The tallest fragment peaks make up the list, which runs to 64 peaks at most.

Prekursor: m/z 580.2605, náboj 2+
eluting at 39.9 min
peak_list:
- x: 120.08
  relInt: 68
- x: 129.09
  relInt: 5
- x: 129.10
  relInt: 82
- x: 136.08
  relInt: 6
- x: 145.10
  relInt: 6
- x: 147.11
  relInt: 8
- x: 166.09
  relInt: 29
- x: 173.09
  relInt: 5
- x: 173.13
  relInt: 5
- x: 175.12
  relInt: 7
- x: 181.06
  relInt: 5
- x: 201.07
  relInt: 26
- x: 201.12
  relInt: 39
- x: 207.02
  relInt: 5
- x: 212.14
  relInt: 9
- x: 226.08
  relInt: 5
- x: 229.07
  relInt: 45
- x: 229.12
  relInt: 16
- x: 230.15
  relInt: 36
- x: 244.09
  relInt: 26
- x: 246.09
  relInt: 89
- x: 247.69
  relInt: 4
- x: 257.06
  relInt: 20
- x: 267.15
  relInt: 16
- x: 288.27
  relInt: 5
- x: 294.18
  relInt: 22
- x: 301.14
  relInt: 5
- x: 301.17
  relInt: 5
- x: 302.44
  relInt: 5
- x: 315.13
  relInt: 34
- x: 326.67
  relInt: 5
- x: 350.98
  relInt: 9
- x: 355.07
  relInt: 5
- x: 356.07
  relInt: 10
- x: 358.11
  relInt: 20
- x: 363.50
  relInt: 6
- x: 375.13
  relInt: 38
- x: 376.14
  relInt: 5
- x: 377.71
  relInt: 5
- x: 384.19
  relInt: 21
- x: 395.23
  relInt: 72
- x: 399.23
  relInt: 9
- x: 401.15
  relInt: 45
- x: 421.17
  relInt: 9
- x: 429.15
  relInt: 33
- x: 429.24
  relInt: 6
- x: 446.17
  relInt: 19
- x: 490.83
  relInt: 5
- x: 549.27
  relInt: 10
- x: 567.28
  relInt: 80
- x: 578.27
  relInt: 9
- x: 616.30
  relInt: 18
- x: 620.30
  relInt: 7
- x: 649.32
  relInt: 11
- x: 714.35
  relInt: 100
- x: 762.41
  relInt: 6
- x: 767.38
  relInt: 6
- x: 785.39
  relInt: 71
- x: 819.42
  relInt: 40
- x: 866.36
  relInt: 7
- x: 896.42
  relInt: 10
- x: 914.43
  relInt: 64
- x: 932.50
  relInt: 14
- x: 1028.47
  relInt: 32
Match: MNEAFGDTKF (confidence 0.99)
Modified residues: none | Elemental formula: C51H74N12O17S | Theoretical neutral mass: 1158.5016 Da | Precursor error: +4.2 ppm | Source protein: Transcription intermediary factor 1-beta (TRIM28, Q13263) | Protein's organism: Homo sapiens | Neutral mass: 1158.506 Da | Residues whose order the peaks leave open: G6-D7
Ion assignments: 120.08 (Imm-F), 166.09 (y1), 212.14 (TK-18 internal), 226.08 (NE-18 internal), 229.07 (b2-17), 230.15 (TK internal), 244.09 (NE internal), 246.09 (b2), 294.18 (y2), 315.13 (NEA internal), 358.11 (b3-17), 375.13 (b3), 384.19 (y7-18^2+), 395.23 (y3), 421.17 (FGDT internal), 429.15 (b4-17), 446.17 (b4), 549.27 (y5-18), 567.28 (y5), 714.35 (y6), 767.38 (y7-18), 785.39 (y7), 896.42 (y8-18), 914.43 (y8), 1028.47 (y9)

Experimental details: Organism of origin: Homo sapiens. Fragmentation = HCD.